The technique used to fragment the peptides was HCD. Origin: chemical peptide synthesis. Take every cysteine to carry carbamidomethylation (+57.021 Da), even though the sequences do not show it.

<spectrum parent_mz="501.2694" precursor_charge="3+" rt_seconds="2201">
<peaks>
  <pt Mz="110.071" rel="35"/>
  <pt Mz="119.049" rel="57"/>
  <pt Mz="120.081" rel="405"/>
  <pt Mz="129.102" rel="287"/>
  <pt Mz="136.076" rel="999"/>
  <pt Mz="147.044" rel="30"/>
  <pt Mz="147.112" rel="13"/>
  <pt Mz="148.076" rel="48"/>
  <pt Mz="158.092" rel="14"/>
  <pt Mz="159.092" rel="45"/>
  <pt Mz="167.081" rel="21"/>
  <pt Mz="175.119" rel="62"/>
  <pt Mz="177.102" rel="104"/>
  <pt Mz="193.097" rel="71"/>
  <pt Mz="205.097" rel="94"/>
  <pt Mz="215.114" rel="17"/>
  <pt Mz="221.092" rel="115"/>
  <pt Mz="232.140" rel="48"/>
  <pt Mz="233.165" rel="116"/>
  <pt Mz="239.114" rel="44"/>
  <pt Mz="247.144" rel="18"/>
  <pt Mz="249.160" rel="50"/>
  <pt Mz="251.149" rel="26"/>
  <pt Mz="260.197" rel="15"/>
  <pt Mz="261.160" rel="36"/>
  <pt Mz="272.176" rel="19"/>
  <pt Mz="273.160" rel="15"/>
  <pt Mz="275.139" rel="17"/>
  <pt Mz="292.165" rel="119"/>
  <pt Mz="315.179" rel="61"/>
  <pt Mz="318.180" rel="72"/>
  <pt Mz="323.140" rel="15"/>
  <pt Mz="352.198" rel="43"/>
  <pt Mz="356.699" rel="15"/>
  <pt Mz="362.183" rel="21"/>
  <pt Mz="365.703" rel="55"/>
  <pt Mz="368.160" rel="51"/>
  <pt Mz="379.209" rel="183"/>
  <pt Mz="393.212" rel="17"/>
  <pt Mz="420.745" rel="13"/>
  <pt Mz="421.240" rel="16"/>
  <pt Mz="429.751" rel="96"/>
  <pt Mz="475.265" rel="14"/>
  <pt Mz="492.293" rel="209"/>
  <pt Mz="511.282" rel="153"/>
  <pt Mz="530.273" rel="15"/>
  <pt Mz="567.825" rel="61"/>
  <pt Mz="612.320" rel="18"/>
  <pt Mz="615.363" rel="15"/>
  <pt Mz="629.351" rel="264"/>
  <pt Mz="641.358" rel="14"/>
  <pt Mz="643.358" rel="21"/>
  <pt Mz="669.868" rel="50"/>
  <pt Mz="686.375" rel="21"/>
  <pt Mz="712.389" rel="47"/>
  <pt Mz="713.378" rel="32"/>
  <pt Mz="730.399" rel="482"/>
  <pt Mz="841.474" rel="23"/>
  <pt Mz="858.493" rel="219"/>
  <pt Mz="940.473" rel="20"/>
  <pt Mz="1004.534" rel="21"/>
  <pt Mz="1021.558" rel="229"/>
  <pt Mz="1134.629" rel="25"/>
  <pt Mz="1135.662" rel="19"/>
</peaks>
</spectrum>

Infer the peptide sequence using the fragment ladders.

The neutral mass calculated from the precursor m/z 501.2694 and charge 3+ is 1500.786 Da.

y series, read from the C-terminus, starting from water plus a proton (19.018):
y1 175.119: +156.101 = R
y2 232.140: +57.021 = G
y3 379.209: +147.069 = F
y4 492.293: +113.084 = L/I
y5 629.351: +137.058 = H
y6 730.399: +101.048 = T
y7 858.493: +128.094 = K
y8 1021.558: +163.065 = Y
From the end of the y ladder to the whole peptide (MH+): 480.24 = a stretch of undetermined residues

b ions read from the N-terminal end; the starting point is a proton (1.007):
b2 221.092: +220.085 = a gap, perhaps G + Y
b3 368.160: +147.068 = F

Across the two ladders, b 368.160 to the complement of y 1021.558: 113.08 = L/I

These steps get as far as [220.085]FLYKTHLFGR, leaving the gaps open. Leu and Ile weigh the same, so both are written L.

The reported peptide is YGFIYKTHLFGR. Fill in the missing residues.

YG accounts for the 220.085 gap (calc. 220.085).
Its calculated mass is 1500.788 Da, and the precursor gives 1500.786.

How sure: 0.99
Annotated peaks: 175.119 [y1], 232.140 [y2], 379.209 [y3], 492.293 [y4], 629.351 [y5], 315.179 [y5++], 730.399 [y6], 365.703 [y6++], 858.493 [y7], 429.751 [y7++], 1021.558 [y8], 511.282 [y8++], 567.825 [y9++], 641.358 [y10++], 669.868 [y11++], 221.092 [b2], 368.160 [b3], 158.092 [y1-NH3], 215.114 [y2-NH3], 362.183 [y3-NH3], 475.265 [y4-NH3], 612.320 [y5-NH3], 712.389 [y6-H2O], 713.378 [y6-NH3], 356.699 [y6-H2O++], 841.474 [y7-NH3], 420.745 [y7-H2O++], 421.240 [y7-NH3++], 1004.534 [y8-NH3], 193.097 [a2], 177.102 [int(GF-CO)], 205.097 [int(GF)], 233.165 [int(FI-CO)], 239.114 [int(TH)], 251.149 [int(HL)], 261.160 [int(FI)], 292.165 [int(YK)], 318.180 [int(GFI)], 352.198 [int(THL)], 393.212 [int(YKT)], 530.273 [int(YKTH)], 110.071 [H immonium], 120.081 [F immonium], 136.076 [Y immonium]